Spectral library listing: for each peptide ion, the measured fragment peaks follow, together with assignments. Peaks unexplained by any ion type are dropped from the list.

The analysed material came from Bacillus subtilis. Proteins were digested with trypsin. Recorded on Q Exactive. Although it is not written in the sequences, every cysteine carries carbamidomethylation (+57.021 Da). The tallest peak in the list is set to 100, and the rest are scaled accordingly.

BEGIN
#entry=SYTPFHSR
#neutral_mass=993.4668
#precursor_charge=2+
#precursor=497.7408
         m/e           RA   assignment
======================================
     110.072            6       imm. H
     120.081            7       imm. F
     136.075           23       imm. Y
     175.118           14           y1
     223.106          100           a2
     224.112            9       a2 M+1
     251.103           48           b2
     262.153            7           y2
     322.167           39         y5^2
     352.150           10           b3
     363.685           14     y6-H2O^2
     372.690           20         y6^2
     399.211           18           y3
     546.274           17           y4
     626.296            5       y5-NH3
     643.333           98           y5
     744.382           31           y6
END
Confidence: 99%

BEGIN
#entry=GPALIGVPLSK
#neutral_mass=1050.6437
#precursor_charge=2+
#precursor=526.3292
         m/e           RA   assignment
======================================
     127.086           38           a2
     129.102           59       y1-H2O
     130.086            5       y1-NH3
     147.113            9           y1
     155.081           57           b2
     169.096            4      int(PA)
     197.128            3      int(VP)
     198.121           11           a3
     226.116           72           b3
     234.146           15           y2
     298.177            9     int(PLS)
     311.204           42           a4
     339.197           28           b4
     424.288           17           a5
     426.266            8       y4-H2O
     444.282          100           y4
     452.286            4           b5
     600.366           60           y6
     713.457           55           y7
     826.531           18           y8
     897.568           12           y9
END
Confidence: 99%

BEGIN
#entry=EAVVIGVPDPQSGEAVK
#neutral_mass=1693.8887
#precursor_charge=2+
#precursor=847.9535
         m/e           RA   assignment
======================================
     129.102            7       y1-H2O
     147.113            6           y1
     185.163           24   int(VI-CO)
     201.085           20           b2
     213.158           18      int(VI)
     282.141            8       b3-H2O
     300.155           44           b3
     357.174            7    int(GEAV)
     371.227            7           a4
     381.214            8       b4-H2O
     399.224           29           b4
     569.324           23           b6
     815.424           61           y8
    1027.507          100          y10
    1296.692           20          y13
END
Confidence: 99%

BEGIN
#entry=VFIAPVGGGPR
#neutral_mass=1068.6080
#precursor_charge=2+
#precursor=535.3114
         m/e           RA   assignment
======================================
     120.081           35       imm. F
     157.134            4   int(IA-CO)
     169.132            4   int(PV-CO)
     185.127            4      int(IA)
     197.128            4      int(PV)
     219.147           58           a2
     233.162            6   int(FI-CO)
     247.142           78           b2
     255.144            2       y2-NH3
     261.160            6      int(FI)
     320.180           26         y7^2
     332.197            5     int(FIA)
     355.699            6         y8^2
     360.228           19           b3
     403.266            2           a4
     431.261            3           b4
     443.235           13           y5
     542.299            5           y6
     622.328            4       y7-NH3
     639.356          100           y7
     710.394           63           y8
     823.476           56           y9
     970.532            5          y10
END
Confidence: 99%

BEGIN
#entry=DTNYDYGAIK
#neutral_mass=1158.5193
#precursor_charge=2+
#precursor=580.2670
         m/e           RA   assignment
======================================
     101.071           15   int(GA-CO)
     129.066           11      int(GA)
     129.102           37       y1-H2O
     130.086           24       y1-NH3
     136.075           37       imm. Y
     147.111           39           y1
     189.087          100           a2
     199.070           49       b2-H2O
     216.095           12      int(TN)
     217.082           39           b2
     260.194           24           y2
     313.115           20       b3-H2O
     331.121           10           b3
     336.115           10     int(DYG)
     388.251           29           y4
     551.312           59           y5
     666.343           53           y6
     829.405           58           y7
     926.412           23       y8-NH3
     943.443           54           y8
END
Confidence: 99%